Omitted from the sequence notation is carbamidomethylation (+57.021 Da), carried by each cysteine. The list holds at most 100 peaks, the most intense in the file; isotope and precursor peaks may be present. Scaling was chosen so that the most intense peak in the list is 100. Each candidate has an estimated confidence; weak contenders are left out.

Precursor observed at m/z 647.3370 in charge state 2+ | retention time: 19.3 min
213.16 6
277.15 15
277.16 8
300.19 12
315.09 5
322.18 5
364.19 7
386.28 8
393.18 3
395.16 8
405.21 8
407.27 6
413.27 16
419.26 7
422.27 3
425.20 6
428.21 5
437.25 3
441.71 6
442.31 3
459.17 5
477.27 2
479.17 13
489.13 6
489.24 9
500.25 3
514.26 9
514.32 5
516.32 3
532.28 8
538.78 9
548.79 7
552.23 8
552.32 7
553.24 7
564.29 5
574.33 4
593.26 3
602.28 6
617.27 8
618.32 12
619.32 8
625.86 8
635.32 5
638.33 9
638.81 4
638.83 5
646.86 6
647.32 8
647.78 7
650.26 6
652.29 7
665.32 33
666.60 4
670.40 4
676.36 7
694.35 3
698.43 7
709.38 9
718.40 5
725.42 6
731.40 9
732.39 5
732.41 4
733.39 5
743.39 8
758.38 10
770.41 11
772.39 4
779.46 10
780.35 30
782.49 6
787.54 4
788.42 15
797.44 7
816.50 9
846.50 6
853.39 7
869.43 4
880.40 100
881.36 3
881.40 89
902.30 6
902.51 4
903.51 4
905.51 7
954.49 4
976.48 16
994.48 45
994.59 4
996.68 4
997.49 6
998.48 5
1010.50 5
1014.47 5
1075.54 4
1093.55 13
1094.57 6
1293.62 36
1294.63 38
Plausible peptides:
1. TVVITDIN(deam)DFR - 95%
Formula: C57H92N14O20
Precursor error: -1.4 ppm
Intensity explained: 21%
Bond coverage: 7 of 10
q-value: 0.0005
Protein match: L-threonine 3-dehydrogenase (tdh, B2UMC7)
Marked peaks:
m/z 322.18: y2
m/z 552.23: y4
m/z 665.32: y5
m/z 780.35: y6
m/z 994.48: y8
m/z 1093.55: y9
m/z 300.19: b3
m/z 413.27: b4
m/z 514.32: b5
m/z 976.48: y8-H2O
m/z 1075.54: y9-H2O
m/z 638.33: p-H2O++
m/z 638.81: p-NH3++
m/z 459.17: DIN(deam)D internal
m/z 638.83: p-H2O++ iso1

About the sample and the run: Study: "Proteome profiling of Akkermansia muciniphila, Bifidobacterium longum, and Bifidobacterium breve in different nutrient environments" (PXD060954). The specimen is from Akkermansia muciniphila ATCC BAA-835. Experimental condition: strain: ATCC BAA-835; treatment: monoculture; medium: BHI base medium; material: cell pellet; time: 24 h. Digestion protease: trypsin. These spectra were measured on timsTOF Pro.